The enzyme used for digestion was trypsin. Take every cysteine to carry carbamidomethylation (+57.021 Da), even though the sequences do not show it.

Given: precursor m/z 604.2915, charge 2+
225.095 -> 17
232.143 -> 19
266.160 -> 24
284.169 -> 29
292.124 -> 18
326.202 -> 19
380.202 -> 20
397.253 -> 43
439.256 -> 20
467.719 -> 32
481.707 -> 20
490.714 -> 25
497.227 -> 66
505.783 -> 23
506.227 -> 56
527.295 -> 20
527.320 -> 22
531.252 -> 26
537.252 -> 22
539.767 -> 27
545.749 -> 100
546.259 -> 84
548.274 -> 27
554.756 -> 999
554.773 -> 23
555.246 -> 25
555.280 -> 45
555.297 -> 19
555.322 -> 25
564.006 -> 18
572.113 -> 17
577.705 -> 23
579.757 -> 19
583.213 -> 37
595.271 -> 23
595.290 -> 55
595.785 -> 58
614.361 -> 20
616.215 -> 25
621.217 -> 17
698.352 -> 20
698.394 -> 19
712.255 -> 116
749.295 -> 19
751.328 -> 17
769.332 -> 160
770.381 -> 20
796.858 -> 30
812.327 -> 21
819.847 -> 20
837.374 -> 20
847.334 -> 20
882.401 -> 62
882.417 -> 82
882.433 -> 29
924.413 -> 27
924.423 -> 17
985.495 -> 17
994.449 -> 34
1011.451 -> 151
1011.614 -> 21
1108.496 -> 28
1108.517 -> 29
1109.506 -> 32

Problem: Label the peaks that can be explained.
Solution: 266.160 y(2)-18 | 284.169 y(2) | 397.253 y(3) | 439.256 b(4) | 497.227 y(7)-18^2 | 506.227 y(7)^2 | 545.749 y(8)-18^2 | 554.756 y(8)^2 | 555.297 parent-98^2 | 583.213 int(PELY(ph)) | 595.290 parent-18^2 | 595.785 parent-17^2 | 712.255 int(PELY(ph)E) | 751.328 y(5)-18 | 769.332 y(5) | 882.417 y(6) | 924.413 b(7) | 1011.451 y(7) | 1108.517 y(8)

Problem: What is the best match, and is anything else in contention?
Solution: VPELY(ph)EIHK 99%

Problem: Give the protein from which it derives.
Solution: Breakpoint cluster region protein (BCR, P11274), residues 550 to 558.

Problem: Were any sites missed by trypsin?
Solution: Count: 0.

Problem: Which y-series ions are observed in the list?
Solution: y2, y3, y5, y6, y7 and y8.

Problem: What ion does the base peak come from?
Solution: It is y(8)^2 at m/z 554.756: the last 8 residues (PELYEIHK), charge 2+.